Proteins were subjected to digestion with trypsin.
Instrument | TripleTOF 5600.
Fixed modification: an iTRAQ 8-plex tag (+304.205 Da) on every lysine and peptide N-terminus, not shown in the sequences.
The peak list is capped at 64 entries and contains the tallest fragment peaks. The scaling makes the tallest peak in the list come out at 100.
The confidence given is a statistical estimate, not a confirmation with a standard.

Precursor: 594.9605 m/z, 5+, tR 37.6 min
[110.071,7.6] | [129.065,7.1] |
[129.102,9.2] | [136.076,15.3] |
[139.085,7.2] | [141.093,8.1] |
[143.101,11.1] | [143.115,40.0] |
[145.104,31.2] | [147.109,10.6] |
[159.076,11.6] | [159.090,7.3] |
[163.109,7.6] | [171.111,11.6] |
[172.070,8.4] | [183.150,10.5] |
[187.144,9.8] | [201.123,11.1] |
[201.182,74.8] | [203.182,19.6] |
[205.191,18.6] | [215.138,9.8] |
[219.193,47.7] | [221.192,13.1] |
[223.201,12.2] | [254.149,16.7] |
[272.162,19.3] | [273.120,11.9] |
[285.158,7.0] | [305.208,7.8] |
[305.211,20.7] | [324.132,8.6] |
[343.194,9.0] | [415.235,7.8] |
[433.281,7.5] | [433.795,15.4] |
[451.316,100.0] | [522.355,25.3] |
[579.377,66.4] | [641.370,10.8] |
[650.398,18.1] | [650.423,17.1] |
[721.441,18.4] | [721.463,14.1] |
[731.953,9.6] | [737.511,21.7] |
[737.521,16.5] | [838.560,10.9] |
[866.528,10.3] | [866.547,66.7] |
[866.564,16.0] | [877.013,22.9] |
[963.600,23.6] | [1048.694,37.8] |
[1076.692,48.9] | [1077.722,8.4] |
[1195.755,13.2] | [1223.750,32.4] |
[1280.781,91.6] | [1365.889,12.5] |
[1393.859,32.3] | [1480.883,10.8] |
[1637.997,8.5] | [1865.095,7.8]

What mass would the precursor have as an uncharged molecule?
Evaluating 5 × (m/z − 1.00728) gives 2969.766 Da.

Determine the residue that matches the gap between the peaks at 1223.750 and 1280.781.
Observed difference: 57.031. Matching residue: glycine (G). Residue mass: 57.021.

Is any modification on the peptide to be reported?
The answer is no.

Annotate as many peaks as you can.
y1 at 451.316, y2 at 522.355, y3 at 579.377, y4 at 650.423, y5 at 721.441, b1 at 737.511, b2 at 866.564, b3 at 963.600, b4 at 1076.692, b5 at 1223.750, b6 at 1280.781, b7 at 1393.859, b8 at 1480.883, b11++ at 877.013, b8-H2O++ at 731.953, a2 at 838.560, a4 at 1048.694, internal AG at 129.065, internal TG at 159.076, internal GI at 171.111, internal GN at 172.070, internal IT-CO at 187.144, internal IS at 201.123, internal IT at 215.138, internal ITG-H2O at 254.149, internal ITG at 272.162, internal TGN at 273.120, internal GNL at 285.158, internal TGLA at 343.194, internal PLFG at 415.235, whole tag at 305.211

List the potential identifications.
KEPLFGISTGNLITGLAAGAK
Conf.: 99%